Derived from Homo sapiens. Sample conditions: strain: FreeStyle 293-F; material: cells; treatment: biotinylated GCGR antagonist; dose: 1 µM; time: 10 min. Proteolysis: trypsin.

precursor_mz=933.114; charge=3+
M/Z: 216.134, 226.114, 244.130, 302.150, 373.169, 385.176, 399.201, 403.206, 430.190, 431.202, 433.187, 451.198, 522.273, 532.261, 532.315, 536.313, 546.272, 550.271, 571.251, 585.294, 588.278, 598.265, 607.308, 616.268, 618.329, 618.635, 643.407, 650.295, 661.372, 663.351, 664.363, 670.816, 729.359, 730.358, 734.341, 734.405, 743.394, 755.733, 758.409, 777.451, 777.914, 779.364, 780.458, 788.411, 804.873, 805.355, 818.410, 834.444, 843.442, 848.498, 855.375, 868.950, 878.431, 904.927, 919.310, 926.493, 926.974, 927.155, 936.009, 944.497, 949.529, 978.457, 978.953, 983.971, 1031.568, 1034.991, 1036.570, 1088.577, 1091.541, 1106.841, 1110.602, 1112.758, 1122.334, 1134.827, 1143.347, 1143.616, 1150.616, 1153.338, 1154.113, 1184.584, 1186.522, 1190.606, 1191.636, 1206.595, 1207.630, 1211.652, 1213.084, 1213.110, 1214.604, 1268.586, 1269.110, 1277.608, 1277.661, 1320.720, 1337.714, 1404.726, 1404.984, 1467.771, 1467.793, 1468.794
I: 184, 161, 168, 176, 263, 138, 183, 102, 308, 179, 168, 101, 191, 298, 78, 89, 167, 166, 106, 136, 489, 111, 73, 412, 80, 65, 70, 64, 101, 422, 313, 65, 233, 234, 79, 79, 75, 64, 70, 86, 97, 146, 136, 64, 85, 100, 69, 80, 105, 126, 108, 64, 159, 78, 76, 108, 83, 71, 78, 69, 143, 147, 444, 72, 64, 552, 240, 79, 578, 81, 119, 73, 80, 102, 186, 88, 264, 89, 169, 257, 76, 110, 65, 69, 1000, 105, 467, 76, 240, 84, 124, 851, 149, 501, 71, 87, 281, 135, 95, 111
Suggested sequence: [Carbamidomethyl]-SVEGWILFVTGVHEEATEEDIHDK (70%) / something else (30%)
Observed mass: 2796.320 Da
Peaks accounted for: a2+ = 216.134, b2+ = 244.130, b3+ = 373.169, y3+ = 399.201, b4+ = 430.190, a5+ = 588.278, b5-H2O+ = 598.265, b5+ = 616.268, b6+ = 729.359, y14++ = 804.873, y15++ = 855.375, y16++ = 904.927, y17++ = 978.457, y18++ = 1034.991, b9+ = 1088.577, y19++ = 1091.541, y20++ = 1184.584, y10+ = 1186.522, y21++ = 1213.084, b22++ = 1268.586, y22-NH3++ = 1269.110, y22++ = 1277.608